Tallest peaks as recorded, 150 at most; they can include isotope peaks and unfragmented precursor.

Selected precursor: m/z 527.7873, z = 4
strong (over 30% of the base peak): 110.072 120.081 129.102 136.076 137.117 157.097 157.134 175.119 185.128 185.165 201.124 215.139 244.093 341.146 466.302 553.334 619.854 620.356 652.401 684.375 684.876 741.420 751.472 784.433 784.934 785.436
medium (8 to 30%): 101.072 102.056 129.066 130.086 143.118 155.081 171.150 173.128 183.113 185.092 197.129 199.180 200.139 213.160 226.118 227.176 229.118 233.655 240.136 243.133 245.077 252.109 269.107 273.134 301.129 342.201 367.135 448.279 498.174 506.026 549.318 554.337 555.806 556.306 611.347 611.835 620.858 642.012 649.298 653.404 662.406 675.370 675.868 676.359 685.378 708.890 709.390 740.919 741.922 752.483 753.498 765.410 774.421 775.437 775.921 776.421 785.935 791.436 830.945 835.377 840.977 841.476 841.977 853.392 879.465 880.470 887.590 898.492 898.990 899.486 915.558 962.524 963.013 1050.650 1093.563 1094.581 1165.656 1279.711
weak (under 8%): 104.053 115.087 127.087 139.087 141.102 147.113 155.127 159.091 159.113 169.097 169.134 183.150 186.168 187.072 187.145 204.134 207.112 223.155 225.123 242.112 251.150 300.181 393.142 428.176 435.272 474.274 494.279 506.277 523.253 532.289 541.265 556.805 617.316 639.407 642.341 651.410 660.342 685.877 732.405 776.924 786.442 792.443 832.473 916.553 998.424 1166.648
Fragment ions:
- 175.119: y1+ +R
- 435.272: y3+ +FL
- 549.318: y4+ +N
- 662.406: y5+ +L
- 791.436: y6+ +E
- 474.274: y7++ +R
- 555.806: y8++ +Y
- 619.854: y9++ +K
- 684.375: y10++ +E
- 740.919: y11++ +L
- 494.279: y11+++
- 784.433: y12++ +S
- 840.977: y13++ +L
- 898.492: y14++ +D
- 962.524: y16++ +GA
- 642.012: y16+++
- 506.026: y17++++ +P
- 185.092: b2+ +SP
- 242.112: b3+ +G
- 428.176: b5+ +AD
- 541.265: b6+ +L
- 532.289: y4-NH3+
- 774.421: y6-NH3+
- 611.347: y9-NH3++
- 675.370: y10-H2O++
- 675.868: y10-NH3++
- 732.405: y11-NH3++
- 775.437: y12-H2O++
- 775.921: y12-NH3++
- 832.473: y13-NH3++
- 523.253: b6-H2O+
- 157.097: a2+
- 226.118: internal-PGA
- 244.093: internal-GAD
- 341.146: internal-PGAD
- 102.056: imm(E)
- 120.081: imm(F)
- 136.076: imm(Y)
- 506.277: y17++++ isotope
- 556.306: y8++ isotope
- 556.805: y8++ 2nd isotope
- 620.356: y9++ isotope
- 620.858: y9++ 2nd isotope
- 642.341: y16+++ isotope
- 684.876: y10++ isotope
- 685.378: y10++ 2nd isotope
- 685.877: y10++ 3rd isotope
- 741.420: y11++ isotope
- 741.922: y11++ 2nd isotope
- 776.421: y12-NH3++ isotope
- 776.924: y12-NH3++ 2nd isotope
- 784.934: y12++ isotope
- 785.436: y12++ 2nd isotope
- 785.935: y12++ 3rd isotope
- 792.443: y6+ isotope
- 841.476: y13++ isotope
- 841.977: y13++ 2nd isotope
- 898.990: y14++ isotope
- 899.486: y14++ 2nd isotope
Likeliest peptide: SPGADLSLEKYRELNFLR
Posterior probability: 0.99
Modifications: none
Formula: C94H150N26O29
Cleavages seen: 16 of 17
Protein: Peroxisomal acyl-coenzyme A oxidase 3 (ACOX3, O15254)
Residues: 64-81
Protein's organism: Homo sapiens
Order not fixed by the main ion series: F16-L17

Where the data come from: Organism of origin: Homo sapiens. The sample: material: breast tumour tissue (FFPE) spiked with super-SILAC mix. Enzyme: trypsin. Ions fragmented via HCD.